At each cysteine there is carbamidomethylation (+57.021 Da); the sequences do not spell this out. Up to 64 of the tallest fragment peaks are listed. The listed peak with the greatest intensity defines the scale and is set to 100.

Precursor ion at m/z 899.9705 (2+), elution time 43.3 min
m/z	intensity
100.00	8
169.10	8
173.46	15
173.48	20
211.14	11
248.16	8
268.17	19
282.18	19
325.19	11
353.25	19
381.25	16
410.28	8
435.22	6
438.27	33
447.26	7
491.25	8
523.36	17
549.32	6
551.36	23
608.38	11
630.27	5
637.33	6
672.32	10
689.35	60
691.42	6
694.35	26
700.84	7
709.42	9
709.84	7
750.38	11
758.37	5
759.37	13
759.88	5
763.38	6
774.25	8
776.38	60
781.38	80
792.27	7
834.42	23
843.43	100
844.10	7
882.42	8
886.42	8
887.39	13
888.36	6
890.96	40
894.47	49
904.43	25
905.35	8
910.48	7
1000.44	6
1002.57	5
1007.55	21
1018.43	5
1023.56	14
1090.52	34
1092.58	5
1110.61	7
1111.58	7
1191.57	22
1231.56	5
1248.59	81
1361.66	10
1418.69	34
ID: IPAVGLGTWQSPTNETK - 0.99
PTMs: none; Formula: C80H127N21O26; Calculated monoisotopic mass: 1797.9261 Da; Precursor error: +0.2 ppm; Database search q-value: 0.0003; Stretches of unproven order: P12-T13, N14-E15, T16-K17
Ions assigned:
248.16 → y2
491.25 → y4
689.35 → y6
776.38 → y7
904.43 → y8
1090.52 → y9
1191.57 → y10
1248.59 → y11
1361.66 → y12
1418.69 → y13
709.84 → y13 2+
759.37 → y14 2+
843.43 → y16 2+
211.14 → b2
282.18 → b3
381.25 → b4
438.27 → b5
551.36 → b6
608.38 → b7
709.42 → b8
1023.56 → b10
1110.61 → b11
672.32 → y6-NH3
758.37 → y7-H2O
886.42 → y8-H2O
1231.56 → y11-NH3
700.84 → y13-H2O 2+
750.38 → y14-H2O 2+
834.42 → y16-H2O 2+
691.42 → b8-H2O
1092.58 → b11-H2O
353.25 → a4
410.28 → a5
523.36 → a6
890.96 → precursor-H2O 2+
169.10 → int(PA)
268.17 → int(PAV)
325.19 → int(PAVG)

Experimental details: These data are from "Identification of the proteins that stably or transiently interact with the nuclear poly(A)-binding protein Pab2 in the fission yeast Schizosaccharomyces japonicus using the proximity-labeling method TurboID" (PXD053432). This one is from Schizosaccharomyces japonicus. Recorded for this sample: material: vegetative cells; genotype: Pab2-TurboID fusion; treatment: bait: Pab2-TurboID proximity labeling; extract: streptavidin enrichment of biotinylated proteins. Proteolytic enzyme: trypsin. Spectra were acquired by HCD fragmentation; the instrument was Orbitrap Fusion.